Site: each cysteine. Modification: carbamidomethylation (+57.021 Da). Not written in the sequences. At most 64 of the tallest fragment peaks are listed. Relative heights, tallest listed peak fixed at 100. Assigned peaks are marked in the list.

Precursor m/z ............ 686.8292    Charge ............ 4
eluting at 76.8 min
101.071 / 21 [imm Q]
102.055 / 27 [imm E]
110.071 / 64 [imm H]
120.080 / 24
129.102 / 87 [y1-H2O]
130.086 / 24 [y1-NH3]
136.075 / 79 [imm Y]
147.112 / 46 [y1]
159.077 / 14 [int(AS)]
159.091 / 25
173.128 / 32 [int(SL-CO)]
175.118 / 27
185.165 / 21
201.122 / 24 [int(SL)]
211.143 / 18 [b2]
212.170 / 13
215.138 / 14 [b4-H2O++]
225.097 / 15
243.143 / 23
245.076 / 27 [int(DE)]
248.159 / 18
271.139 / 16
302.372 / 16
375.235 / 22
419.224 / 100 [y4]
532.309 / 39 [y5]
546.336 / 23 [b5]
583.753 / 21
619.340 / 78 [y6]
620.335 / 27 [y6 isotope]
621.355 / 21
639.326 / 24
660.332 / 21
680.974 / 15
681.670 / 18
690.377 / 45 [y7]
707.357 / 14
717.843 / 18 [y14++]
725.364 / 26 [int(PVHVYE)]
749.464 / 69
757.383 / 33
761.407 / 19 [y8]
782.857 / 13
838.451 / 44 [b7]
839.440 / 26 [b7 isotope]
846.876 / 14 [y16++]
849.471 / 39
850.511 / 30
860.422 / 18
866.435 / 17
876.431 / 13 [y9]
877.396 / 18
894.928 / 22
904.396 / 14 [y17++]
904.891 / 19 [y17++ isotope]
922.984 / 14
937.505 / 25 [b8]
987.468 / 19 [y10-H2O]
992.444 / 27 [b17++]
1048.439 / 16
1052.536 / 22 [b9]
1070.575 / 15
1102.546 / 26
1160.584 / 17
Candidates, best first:
1. LPVHVYEVDEEADKDEDAASLGSQK	firm, 99%
Modified residues: none; Calculated mass: 2743.2824 Da; Error: +1.9 ppm; Matched intensity: 60%; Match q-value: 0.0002; Neutral mass: 2743.288 Da; Order not shown by the fragments: L1-P2, V3-V5, Y6-E7, A12-E16, G22-Q24

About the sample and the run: Species listed for the study: Mus musculus and Rattus norvegicus. Sample details: material: brain membrane fraction; treatment: none (input membranes); method: Q Exactive HF-X, HCD top25. The digestion used trypsin. The experiment used HCD for fragmentation.